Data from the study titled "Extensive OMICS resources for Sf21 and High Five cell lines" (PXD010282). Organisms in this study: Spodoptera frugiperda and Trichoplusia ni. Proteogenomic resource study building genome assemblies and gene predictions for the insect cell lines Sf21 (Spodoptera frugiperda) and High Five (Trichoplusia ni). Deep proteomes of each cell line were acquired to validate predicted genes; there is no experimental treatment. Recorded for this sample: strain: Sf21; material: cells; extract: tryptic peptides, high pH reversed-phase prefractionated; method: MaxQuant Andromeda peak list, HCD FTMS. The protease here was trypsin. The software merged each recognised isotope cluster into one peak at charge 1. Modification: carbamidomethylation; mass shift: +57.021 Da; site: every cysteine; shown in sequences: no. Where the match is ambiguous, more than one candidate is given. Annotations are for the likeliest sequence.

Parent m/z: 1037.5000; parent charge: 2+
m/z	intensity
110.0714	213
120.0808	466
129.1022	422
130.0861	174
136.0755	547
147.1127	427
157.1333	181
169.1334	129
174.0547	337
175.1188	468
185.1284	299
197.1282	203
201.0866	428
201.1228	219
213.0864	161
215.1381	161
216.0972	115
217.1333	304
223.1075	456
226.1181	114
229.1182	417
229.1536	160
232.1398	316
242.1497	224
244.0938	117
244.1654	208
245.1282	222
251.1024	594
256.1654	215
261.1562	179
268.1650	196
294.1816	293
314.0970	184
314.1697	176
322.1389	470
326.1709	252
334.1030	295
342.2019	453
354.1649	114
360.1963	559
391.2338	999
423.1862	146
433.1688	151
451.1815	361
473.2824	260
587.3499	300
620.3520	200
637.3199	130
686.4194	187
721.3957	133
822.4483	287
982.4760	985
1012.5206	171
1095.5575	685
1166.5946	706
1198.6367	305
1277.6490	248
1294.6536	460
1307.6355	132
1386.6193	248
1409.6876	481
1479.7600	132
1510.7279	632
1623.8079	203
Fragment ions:
175.1188 → y_1 +R
232.1398 → y_2 +G
360.1963 → y_4 +GA
473.2824 → y_5 +L
620.3520 → y_6 +F
721.3957 → y_7 +T
822.4483 → y_8 +T
982.4760 → y_9 +C
1095.5575 → y_10 +I
1166.5946 → y_11 +A
1294.6536 → y_12 +Q
1409.6876 → y_13 +D
1510.7279 → y_14 +T
1623.8079 → y_15 +L
251.1024 → b_2 +SY
322.1389 → b_3 +A
451.1815 → b_4 +E
433.1688 → b_4-H2O
223.1075 → a_2
423.1862 → a_4
157.1333 → int(AI-CO)
185.1284 → int(AI)
197.1282 → int(LT-H2O)
201.0866 → int(AE)
215.1381 → int(LT)
216.0972 → int(DQ-CO)
242.1497 → int(LGA)
244.0938 → int(DQ)
314.1697 → int(AEL)
120.0808 → imm F
136.0755 → imm Y
Likeliest peptide: SYAELTDQAICTTFLGAGR
Estimated probability: 0.99
Modified residues: only the fixed ones
Theoretical neutral mass: 2072.9837 Da
Mass error: +0.8 ppm
Matched intensity: 57%
Cleavages seen: 16 of 18
Measured neutral mass: 2072.985 Da
Stretches of unproven order: S1-Y2, G16-A17